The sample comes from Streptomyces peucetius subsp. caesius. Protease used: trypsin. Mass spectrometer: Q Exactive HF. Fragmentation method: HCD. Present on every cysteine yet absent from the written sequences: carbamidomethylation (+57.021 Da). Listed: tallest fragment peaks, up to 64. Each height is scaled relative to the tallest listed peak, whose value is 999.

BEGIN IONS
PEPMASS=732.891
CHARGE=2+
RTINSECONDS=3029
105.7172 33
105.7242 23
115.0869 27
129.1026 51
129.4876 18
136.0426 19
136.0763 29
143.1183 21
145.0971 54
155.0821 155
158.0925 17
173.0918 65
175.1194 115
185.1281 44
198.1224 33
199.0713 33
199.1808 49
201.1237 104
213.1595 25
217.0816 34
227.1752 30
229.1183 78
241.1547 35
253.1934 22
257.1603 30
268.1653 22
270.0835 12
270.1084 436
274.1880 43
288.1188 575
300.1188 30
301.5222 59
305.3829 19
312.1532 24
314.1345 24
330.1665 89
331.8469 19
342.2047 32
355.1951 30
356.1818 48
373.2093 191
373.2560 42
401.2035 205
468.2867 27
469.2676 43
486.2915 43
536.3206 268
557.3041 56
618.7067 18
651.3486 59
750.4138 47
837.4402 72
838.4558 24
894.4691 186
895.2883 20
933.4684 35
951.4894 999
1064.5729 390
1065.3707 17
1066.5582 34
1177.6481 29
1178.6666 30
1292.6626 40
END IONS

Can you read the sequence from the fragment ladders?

The precursor at m/z 732.891 with charge 2+ has a neutral mass of 1463.767 Da.

For the y series, read from the C-terminus and start from water plus a proton (19.018):
y1 175.1194: +156.1016 = R
y2 274.1880: +99.0686 = V
y3 373.2560: +99.0680 = V
y4 536.3206: +163.0646 = Y
y5 651.3486: +115.0280 = D
y6 750.4138: +99.0652 = V
y7 837.4402: +87.0264 = S
y8 894.4691: +57.0289 = G
y9 951.4894: +57.0203 = G
y10 1064.5729: +113.0835 = L/I
y11 1177.6481: +113.0752 = L/I
Gap from the last y ion to MH+: 287.13 = possibly M + R, or T + W (order not shown)

b series | from N-terminus | start H+ (1.007):
b2 173.0918: +172.0845 = possibly A + T (order not shown)
b3 288.1188: +115.0270 = D
b4 401.2035: +113.0847 = L/I

What the steps support is <gap 172.0845>DLLGGSVDYVVR; they leave the rest open. Mass does not tell L from I, so L stands for either.

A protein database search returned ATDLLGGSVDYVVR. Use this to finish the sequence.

AT accounts for the 172.0845 gap (calc. 172.085).
Its calculated mass is 1463.762 Da, and the precursor gives 1463.767.

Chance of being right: 0.99
Identified fragments:
ion	m/z
y(1) +R	175.1194
y(2) +V	274.1880
y(3) +V	373.2560
y(4) +Y	536.3206
y(5) +D	651.3486
y(6) +V	750.4138
y(7) +S	837.4402
y(8) +G	894.4691
y(9) +G	951.4894
y(10) +L	1064.5729
y(11) +L	1177.6481
b(2) +AT	173.0918
b(3) +D	288.1188
b(4) +L	401.2035
y(1)-NH3	158.0925
y(2)-NH3	257.1603
b(2)-H2O	155.0821
b(3)-H2O	270.1084
a(2)	145.0971
a(4)	373.2093
int TD-H2O	199.0713
int LL-CO	199.1808
int DL-CO	201.1237
int TD	217.0816
int LL	227.1752
int DL	229.1183
int TDL-H2O	312.1532
int TDL	330.1665
int DLL	342.2047
immonium Y	136.0763